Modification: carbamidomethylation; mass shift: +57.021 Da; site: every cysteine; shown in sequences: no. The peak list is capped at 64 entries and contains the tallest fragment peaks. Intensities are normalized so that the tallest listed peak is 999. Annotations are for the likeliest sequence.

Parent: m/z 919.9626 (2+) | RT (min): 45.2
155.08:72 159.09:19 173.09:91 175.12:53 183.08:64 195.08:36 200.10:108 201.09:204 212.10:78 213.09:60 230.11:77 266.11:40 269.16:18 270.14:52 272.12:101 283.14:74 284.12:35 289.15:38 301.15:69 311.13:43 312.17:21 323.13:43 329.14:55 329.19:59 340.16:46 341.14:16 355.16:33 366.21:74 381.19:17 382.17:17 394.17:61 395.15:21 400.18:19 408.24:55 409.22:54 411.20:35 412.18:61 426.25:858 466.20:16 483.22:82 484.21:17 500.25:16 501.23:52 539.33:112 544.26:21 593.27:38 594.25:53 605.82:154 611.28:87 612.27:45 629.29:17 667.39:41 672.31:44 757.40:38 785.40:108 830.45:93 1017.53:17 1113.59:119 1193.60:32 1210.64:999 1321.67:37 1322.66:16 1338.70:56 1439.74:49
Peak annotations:
| m/z | ion |
|---|---|
| 175.12 | y1 |
| 329.19 | y3 |
| 426.25 | y4 |
| 539.33 | y5 |
| 667.39 | y6 |
| 830.45 | y7 |
| 1113.59 | y9 |
| 1210.64 | y10 |
| 605.82 | y10++ |
| 1338.70 | y11 |
| 1439.74 | y12 |
| 201.09 | b2 |
| 272.12 | b3 |
| 400.18 | b4 |
| 501.23 | b5 |
| 629.29 | b6 |
| 312.17 | y3-NH3 |
| 408.24 | y4-H2O |
| 409.22 | y4-NH3 |
| 1193.60 | y10-NH3 |
| 1321.67 | y11-NH3 |
| 183.08 | b2-H2O |
| 382.17 | b4-H2O |
| 483.22 | b5-H2O |
| 611.28 | b6-H2O |
| 173.09 | a2 |
| 155.08 | int(PG) |
| 200.10 | int(AQ) |
| 212.10 | int(QT-H2O) |
| 230.11 | int(QT) |
| 283.14 | int(AQT-H2O) |
| 301.15 | int(AQT) |
| 311.13 | int(EAQ-H2O) |
| 329.14 | int(EAQ) |
| 381.19 | int(PPW) |
| 544.26 | int(PPWY) |
| 672.31 | int(PPWYQ) |
| 785.40 | int(PPWYQL) |
| 159.09 | imm(W) |
Proposed sequence: AEAQTQPPWYQLPPGR
Est. probability: 99%
Chemical formula: C84H123N23O24
Intensity explained: 82%
Cleavages seen: 12 of 15
Order taken from the database: A1-E2, P8-W9, P14-G15

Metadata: The sample was prepared from Homo sapiens. The data were collected using HCD fragmentation.